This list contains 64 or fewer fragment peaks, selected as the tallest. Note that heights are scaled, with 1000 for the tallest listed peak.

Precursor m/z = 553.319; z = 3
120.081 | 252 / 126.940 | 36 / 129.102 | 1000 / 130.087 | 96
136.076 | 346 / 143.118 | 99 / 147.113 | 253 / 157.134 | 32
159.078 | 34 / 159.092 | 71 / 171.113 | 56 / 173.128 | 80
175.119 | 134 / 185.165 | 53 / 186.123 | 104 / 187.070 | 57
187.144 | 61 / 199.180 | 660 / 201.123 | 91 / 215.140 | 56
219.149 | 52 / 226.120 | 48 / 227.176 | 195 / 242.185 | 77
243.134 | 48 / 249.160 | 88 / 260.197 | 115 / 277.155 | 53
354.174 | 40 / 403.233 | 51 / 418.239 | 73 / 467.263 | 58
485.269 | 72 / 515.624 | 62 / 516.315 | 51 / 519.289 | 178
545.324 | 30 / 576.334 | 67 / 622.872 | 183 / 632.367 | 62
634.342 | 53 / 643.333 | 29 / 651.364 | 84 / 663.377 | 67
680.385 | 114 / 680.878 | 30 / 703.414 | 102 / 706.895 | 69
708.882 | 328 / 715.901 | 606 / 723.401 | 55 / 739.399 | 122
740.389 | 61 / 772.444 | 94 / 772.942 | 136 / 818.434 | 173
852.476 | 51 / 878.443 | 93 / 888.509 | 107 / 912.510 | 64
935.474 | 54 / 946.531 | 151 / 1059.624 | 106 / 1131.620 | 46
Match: LKDAVDKGDLETILK
Probability: 99%
Calculated mass: 1656.9298 Da
Explained intensity: 32%
Cleavages seen: 8 of 14
Assigned peaks:
mz,ion
147.113,y1
260.197,y2
187.144,y3^2+
888.509,y8
1131.620,y10
651.364,y12^2+
708.882,y13^2+
772.942,y14^2+
515.624,y14^3+
242.185,b2
643.333,b12^2+
129.102,y1-H2O
130.087,y1-NH3
519.289,b10-H2O^2+

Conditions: Protein digestion was performed with trypsin. Fragmentation by HCD.